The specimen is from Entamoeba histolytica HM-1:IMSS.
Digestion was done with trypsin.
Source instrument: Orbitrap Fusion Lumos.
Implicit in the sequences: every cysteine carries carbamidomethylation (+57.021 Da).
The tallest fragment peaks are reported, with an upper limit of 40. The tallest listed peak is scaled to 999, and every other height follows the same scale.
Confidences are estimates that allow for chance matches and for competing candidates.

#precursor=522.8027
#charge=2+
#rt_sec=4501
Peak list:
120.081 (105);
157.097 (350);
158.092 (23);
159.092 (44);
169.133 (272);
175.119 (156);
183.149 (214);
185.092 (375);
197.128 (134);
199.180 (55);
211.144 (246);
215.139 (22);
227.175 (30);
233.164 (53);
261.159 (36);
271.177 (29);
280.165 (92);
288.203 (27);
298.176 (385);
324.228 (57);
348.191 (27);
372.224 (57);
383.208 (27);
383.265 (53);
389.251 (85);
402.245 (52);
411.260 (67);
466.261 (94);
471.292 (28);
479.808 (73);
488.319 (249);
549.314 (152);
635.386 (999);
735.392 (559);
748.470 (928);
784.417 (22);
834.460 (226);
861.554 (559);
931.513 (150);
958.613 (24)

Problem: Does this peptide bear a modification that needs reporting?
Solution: No modification to report.

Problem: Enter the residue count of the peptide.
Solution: 8 residues in total.

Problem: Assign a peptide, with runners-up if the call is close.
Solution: IPVWFLNR - high

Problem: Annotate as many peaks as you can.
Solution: 120.081 imm. F, 158.092 y1-NH3, 159.092 imm. W, 175.119 y1, 183.149 a2, 211.144 b2, 383.208 int PVW, 402.245 y3, 466.261 y7^2, 549.314 y4, 735.392 y5, 834.460 y6, 931.513 y7
Probably co-isolated: SPLLFVTLR, 2+, precursor 523.32. Ions: 185.092 b2, 288.203 y2, 298.176 b3, 389.251 y3, 411.260 b4, 488.319 y4, 635.386 y5, 748.470 y6, 861.554 y7, 958.613 y8